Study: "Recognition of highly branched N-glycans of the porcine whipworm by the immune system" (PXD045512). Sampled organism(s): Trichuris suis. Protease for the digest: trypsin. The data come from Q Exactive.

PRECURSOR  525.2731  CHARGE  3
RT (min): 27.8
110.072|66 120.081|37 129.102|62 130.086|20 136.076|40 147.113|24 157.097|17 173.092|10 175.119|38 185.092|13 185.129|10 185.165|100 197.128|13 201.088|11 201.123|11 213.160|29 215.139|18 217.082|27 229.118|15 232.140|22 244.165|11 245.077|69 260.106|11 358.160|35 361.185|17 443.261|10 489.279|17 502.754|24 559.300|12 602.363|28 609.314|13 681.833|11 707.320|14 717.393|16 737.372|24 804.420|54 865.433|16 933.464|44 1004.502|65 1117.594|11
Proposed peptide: VLDEIAESDLKEGR, 0.99
Mods: none; Chemical formula: C66H112N18O26; Intensity explained: 61%; Bond coverage: 11 of 13; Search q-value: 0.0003; Precursor neutral mass: 1572.797 Da; Stretches of unproven order: V1-L2, D3-E4
Marked peaks: 175.119 y(1), 232.140 y(2), 361.185 y(3), 489.279 y(4), 602.363 y(5), 717.393 y(6), 804.420 y(7), 933.464 y(8), 1004.502 y(9), 502.754 y(9)++, 1117.594 y(10), 559.300 y(10)++, 213.160 b(2), 185.165 a(2), 173.092 int AE-CO, 185.129 int IA, 201.088 int AE, 201.123 int LD-CO, 217.082 int ES, 229.118 int LD, 245.077 int DE, 358.160 int LDE